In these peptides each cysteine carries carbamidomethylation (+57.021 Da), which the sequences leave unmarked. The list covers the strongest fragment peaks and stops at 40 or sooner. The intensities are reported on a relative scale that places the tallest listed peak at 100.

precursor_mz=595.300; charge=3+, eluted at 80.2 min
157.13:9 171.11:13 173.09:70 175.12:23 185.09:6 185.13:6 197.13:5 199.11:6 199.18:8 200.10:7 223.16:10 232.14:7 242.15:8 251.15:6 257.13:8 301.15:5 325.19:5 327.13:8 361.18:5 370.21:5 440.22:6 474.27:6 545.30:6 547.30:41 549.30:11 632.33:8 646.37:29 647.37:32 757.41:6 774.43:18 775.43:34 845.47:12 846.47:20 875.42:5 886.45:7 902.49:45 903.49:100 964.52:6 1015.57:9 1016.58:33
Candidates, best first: no confident match
Precursor neutral mass: 1782.878 Da

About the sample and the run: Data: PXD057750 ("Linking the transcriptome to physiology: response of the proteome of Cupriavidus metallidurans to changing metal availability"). Sample species: Cupriavidus metallidurans CH34. Cleavage enzyme: trypsin. The instrument in this experiment was Orbitrap Exploris 480; ions were fragmented by HCD.